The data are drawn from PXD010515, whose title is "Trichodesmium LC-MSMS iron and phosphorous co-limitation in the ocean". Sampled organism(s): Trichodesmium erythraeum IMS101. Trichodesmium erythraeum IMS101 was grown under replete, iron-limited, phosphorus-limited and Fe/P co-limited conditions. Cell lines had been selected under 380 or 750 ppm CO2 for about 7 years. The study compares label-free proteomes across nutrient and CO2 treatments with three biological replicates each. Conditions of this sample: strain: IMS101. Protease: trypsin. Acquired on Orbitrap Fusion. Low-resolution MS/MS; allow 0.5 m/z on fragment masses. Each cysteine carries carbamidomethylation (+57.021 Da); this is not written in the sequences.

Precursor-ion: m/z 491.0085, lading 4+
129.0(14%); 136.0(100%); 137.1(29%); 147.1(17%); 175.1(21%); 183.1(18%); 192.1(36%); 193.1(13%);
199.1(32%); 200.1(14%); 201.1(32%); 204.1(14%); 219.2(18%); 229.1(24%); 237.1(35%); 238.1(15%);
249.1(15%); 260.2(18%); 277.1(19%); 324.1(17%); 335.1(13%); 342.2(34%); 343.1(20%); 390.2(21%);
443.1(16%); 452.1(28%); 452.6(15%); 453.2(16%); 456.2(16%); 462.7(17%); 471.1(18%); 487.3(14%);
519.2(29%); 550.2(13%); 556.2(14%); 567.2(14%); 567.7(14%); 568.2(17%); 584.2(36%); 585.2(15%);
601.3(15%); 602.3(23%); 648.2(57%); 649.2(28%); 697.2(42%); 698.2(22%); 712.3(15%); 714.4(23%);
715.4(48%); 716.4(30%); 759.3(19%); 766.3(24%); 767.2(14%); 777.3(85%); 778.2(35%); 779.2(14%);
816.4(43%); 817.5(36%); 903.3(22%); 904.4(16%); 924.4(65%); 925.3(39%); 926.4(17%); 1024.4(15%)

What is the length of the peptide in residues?
Residue count: 16.

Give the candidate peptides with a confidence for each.
LIGHEFIQVFEEESKR
Est. probability: 99%

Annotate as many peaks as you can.
777.3 y6; 924.4 y7; 648.2 y5; 697.2 b6; 925.3 y7+i; 778.2 y6+i; 342.2 y8^3; 199.1 a2; 519.2 y4; 649.2 y5+i; 698.2 b6+i; 175.1 y1; 390.2 y3; 759.3 y6-18; 260.2 y4^2; 462.7 y7^2; 550.2 b5

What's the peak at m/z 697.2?
m/z 697.2 corresponds to b6, i.e. the first 6 residues (LIGHEF), charge 1+.